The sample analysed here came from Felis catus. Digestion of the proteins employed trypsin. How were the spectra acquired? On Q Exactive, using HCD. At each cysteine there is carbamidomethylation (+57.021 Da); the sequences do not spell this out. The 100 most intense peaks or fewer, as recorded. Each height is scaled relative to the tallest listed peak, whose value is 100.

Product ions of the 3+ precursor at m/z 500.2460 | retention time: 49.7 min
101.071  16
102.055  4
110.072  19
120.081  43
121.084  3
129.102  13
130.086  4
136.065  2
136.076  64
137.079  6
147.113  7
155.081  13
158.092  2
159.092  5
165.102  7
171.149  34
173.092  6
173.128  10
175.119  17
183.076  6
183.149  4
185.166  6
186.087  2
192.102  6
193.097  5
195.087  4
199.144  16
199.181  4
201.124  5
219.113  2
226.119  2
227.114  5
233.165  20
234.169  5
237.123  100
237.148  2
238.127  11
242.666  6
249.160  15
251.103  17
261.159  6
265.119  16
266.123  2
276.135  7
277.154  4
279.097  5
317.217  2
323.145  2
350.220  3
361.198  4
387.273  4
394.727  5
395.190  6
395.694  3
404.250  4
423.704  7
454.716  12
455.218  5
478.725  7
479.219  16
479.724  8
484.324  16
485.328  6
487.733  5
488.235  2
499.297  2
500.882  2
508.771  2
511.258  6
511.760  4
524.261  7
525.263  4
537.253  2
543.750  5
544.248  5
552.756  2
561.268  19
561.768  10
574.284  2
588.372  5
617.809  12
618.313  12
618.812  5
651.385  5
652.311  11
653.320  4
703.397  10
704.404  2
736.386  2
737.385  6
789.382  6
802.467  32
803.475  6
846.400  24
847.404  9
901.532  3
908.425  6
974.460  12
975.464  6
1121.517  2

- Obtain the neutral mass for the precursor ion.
  The expression (m/z − 1.00728) × 3 evaluates to 1497.716 Da.

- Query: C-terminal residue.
  Arginine, R.

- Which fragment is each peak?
  y1 +R at 175.119, y2 +W at 361.198, y3 +Y at 524.261, y5 +HQ at 789.382, y5^2 at 395.190, y6 +G at 846.400, y6^2 at 423.704, y7 +Q at 974.460, y7^2 at 487.733, y8 +F at 1121.517, y8^2 at 561.268, y9^2 +L at 617.809, b2 +TY at 265.119, y1-NH3 at 158.092, y7-NH3^2 at 479.219, y8-NH3^2 at 552.756, a2 at 237.123, QG internal at 186.087, GH internal at 195.087, LF-CO internal at 233.165, YL-CO internal at 249.160, LF internal at 261.159, HQ internal at 266.123, FQ internal at 276.135, YL internal at 277.154, QGH internal at 323.145, Imm-Q at 101.071, Imm-H at 110.072, Imm-F at 120.081, Imm-Y at 136.076, Imm-W at 159.092, Imm-F isotope at 121.084, Imm-Y isotope at 137.079, LF-CO internal isotope at 234.169, a2 isotope at 238.127, y5^2 isotope at 395.694, y7-NH3^2 isotope at 479.724, y7^2 isotope at 488.235, y3 isotope at 525.263, y8^2 isotope at 561.768, y9^2 isotope at 618.313, y9^2 2nd isotope at 618.812, y6 isotope at 847.404, y7 isotope at 975.464

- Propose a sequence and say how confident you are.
  TYLFQGHQYWR
Estimated confidence: 0.99

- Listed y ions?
  y1, y2, y3, y5, y6, y7, y8 and y9.

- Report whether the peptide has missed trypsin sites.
  There are none.

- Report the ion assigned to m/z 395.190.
  The peak at m/z 395.190 is y5^2: the last 5 residues (HQYWR), charge 2+.